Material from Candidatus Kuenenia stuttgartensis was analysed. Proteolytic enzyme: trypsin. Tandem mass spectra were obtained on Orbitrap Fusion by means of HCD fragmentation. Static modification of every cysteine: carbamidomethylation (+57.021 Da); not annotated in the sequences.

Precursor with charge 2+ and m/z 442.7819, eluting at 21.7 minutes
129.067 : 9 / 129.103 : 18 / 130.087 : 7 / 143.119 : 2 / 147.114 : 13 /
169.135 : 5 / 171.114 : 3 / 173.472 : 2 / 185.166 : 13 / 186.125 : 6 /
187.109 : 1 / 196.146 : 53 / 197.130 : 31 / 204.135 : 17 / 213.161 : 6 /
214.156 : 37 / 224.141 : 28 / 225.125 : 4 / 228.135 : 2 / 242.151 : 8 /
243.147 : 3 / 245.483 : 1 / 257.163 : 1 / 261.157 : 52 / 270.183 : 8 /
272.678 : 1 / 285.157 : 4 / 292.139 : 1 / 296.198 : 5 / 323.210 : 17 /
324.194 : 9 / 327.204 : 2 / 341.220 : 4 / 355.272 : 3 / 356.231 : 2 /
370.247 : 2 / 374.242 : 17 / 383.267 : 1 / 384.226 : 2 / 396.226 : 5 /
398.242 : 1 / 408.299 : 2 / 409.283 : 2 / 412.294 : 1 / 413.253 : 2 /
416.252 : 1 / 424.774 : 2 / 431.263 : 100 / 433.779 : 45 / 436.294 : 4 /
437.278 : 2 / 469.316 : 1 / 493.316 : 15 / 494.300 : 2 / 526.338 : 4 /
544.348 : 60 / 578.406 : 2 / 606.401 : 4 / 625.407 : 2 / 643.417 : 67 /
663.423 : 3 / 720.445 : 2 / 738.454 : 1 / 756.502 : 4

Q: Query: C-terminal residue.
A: The residue is lysine (K).

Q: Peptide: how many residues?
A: 9 residues long.

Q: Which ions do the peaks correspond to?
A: 129.103 = y1-H2O, 130.087 = y1-NH3, 143.119 = int IG-CO, 147.114 = y1, 171.114 = int IG, 185.166 = int IV-CO, 186.125 = y2-H2O, 187.109 = y2-NH3, 204.135 = y2, 213.161 = int IV, 214.156 = a2, 224.141 = b2-H2O, 225.125 = b2-NH3, 228.135 = int GLG, 242.151 = b2, 243.147 = y3-H2O, 261.157 = y3, 270.183 = int VIG, 272.678 = y6++, 285.157 = int GLGG, 323.210 = b3-H2O, 324.194 = b3-NH3, 341.220 = b3, 356.231 = y4-H2O, 374.242 = y4, 383.267 = int IVIG, 431.263 = y5, 433.779 = prec-H2O++, 436.294 = b4-H2O, 437.278 = b4-NH3, 493.316 = b5-H2O, 494.300 = b5-NH3, 544.348 = y6, 606.401 = b6-H2O, 643.417 = y7, 663.423 = b7-H2O, 720.445 = b8-H2O, 738.454 = b8, 756.502 = y8

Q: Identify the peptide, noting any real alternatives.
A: QIVIGLGGK
Certainty: almost certain
Next best: n/a